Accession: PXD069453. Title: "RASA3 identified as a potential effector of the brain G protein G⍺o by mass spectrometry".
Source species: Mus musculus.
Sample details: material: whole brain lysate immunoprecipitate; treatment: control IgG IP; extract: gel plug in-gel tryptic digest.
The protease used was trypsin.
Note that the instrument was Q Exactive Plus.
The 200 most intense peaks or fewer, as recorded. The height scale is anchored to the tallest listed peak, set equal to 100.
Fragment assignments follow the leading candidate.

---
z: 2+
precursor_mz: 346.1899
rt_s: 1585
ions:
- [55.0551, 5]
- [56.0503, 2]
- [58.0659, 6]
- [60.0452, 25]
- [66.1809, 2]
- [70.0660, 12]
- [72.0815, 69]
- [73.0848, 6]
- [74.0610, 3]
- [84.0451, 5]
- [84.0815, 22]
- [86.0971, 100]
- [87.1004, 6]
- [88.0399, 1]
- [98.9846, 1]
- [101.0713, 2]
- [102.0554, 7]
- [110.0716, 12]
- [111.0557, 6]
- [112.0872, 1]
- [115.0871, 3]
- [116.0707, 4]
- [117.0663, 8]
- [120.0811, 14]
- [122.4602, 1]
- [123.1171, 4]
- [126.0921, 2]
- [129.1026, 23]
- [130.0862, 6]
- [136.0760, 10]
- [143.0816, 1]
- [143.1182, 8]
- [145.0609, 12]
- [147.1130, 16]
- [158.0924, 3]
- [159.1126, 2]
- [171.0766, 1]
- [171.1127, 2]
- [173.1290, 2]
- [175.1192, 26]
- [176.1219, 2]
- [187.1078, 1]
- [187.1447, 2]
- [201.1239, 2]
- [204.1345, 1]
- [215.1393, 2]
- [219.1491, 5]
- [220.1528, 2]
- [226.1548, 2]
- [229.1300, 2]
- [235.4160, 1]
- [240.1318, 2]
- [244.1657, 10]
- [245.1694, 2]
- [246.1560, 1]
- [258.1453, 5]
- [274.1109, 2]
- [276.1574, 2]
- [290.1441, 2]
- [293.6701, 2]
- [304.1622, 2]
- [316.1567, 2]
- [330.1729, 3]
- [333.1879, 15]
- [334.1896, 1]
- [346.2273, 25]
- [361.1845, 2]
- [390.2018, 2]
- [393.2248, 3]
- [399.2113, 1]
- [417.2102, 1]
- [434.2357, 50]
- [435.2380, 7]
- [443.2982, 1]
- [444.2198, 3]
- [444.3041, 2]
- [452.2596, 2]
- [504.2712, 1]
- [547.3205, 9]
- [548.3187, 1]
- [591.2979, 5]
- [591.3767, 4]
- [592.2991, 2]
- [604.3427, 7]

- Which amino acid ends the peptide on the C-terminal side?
  Arginine (R)

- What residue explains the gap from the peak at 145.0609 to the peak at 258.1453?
  Measured gap 113.0844 versus residue mass 113.0841: a match to leucine or isoleucine (L/I).

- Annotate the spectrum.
  86.0971 (imm L/I); 434.2357 (y4); 175.1192 (y1); 60.0452 (a1); 333.1879 (y3); 145.0609 (b2); 547.3205 (y5); 117.0663 (a2); 143.1182 (internal-GL-CO); 435.2380 (y4 isotope); 604.3427 (y6); 87.1004 (imm L/I isotope); 258.1453 (b3); 74.0610 (imm T); 158.0924 (y1-NH3); 293.6701 (y6-H2O++); 176.1219 (y1 isotope); 229.1300 (y2-NH3); 187.1447 (internal-LT-CO); 171.1127 (internal-GL); 215.1393 (internal-LT); 240.1318 (b3-H2O); 112.0872 (imm R-NH3); 246.1560 (y2); 548.3187 (y5 isotope); 417.2102 (y4-NH3); 334.1896 (y3 isotope)

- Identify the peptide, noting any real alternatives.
  SGLTSAR
Probability: 0.99
Other candidates: none

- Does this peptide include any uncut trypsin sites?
  No site was missed.

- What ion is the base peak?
  You are looking at imm L/I at m/z 86.0971, which corresponds to the immonium ion of leucine or isoleucine.

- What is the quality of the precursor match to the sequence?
  Since the calculated m/z is 346.1903, the error works out to -1.2 ppm.

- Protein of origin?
  Sorbin and SH3 domain-containing protein 1 (Sorbs1, Q62417), residues 715 to 721.